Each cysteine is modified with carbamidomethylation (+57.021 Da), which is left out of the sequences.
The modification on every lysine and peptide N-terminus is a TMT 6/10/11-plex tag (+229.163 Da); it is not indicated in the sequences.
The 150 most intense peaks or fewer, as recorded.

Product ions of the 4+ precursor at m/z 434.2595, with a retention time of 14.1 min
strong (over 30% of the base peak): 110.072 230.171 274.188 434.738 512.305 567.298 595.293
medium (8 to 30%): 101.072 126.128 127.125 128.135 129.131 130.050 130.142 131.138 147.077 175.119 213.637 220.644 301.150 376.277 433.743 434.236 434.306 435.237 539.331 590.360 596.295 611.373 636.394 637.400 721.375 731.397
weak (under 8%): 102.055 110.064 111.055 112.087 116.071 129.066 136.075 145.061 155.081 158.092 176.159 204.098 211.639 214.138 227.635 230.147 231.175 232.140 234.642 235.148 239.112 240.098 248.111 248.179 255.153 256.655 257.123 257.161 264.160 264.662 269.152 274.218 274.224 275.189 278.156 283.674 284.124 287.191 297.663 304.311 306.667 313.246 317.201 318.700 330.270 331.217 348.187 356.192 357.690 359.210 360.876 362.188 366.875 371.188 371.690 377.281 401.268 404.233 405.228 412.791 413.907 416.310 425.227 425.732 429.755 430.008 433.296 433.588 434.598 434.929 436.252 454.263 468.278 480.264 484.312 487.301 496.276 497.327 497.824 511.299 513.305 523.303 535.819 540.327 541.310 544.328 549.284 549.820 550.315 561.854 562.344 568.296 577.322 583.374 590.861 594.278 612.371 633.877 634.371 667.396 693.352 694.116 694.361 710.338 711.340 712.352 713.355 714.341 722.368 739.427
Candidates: not identified

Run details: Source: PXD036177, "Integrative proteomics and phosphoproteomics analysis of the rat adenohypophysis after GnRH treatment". Species of origin: Rattus norvegicus. Sample details: material: adenohypophysis; multiplexed conditions: negative control and GnRH (gonadorelin) treated. Digested with trypsin. How were the spectra acquired? On Q Exactive HF, using HCD.